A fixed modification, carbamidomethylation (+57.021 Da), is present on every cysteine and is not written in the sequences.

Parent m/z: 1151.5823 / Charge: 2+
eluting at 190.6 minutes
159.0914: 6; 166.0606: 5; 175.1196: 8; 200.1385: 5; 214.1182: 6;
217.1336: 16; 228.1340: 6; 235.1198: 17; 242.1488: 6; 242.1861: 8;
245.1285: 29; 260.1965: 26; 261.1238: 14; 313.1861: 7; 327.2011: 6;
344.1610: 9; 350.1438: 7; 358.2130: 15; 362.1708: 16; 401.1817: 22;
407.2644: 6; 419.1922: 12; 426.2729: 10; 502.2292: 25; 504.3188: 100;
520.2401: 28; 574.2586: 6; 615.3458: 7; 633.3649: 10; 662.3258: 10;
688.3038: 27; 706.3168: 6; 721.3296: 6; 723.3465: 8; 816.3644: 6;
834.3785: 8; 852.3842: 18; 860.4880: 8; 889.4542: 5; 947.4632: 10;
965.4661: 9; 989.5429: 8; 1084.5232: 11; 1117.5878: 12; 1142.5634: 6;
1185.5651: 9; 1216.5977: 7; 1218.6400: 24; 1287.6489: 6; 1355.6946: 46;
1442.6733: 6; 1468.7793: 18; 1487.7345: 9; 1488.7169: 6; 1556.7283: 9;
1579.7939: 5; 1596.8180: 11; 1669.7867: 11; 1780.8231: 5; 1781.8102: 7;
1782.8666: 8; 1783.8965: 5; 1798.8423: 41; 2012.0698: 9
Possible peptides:
  (ac)-AFTGTWQIHTQENLEPFLK, probability 0.99
Precursor mass error: +3.1 ppm
Explained intensity: 76%
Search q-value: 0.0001
Source protein: Fatty acid-binding protein, liver-like (LOC100226705, H0YSF2)
Measured neutral mass: 2301.150 Da
Order not fixed by the main ion series: A1-F2, Q11-E12, L18-K19
Fragment annotation: W immonium 159.09, internal-NL-CO 200.14, internal-PF-CO 217.13, internal-NL 228.13, internal-QI 242.15, y2-H2O 242.19, internal-PF 245.13, y2 260.20, b2 261.12, b3-H2O 344.16, internal-PFL 358.21, b3 362.17, b4-H2O 401.18, y3 407.26, b4 419.19, b5-H2O 502.23, y4 504.32, b5 520.24, y5-H2O 615.35, y5 633.36, b6-H2O 688.30, b6 706.32, b7-H2O 816.36, b7 834.38, y7 860.49, b8 947.46, b9 1084.52, y9 1117.59, precursor-H2O++ 1142.56, b10 1185.57, y10 1218.64, y11 1355.69, b12 1442.67, y12 1468.78, b13 1556.73, b14 1669.79, b15-H2O 1780.82, b15-NH3 1781.81, b15 1798.84

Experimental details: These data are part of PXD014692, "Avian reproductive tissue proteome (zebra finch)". The origin of the sample is Taeniopygia guttata. The proteins had been digested by trypsin. Mass spectrometer Q Exactive, fragmentation HCD.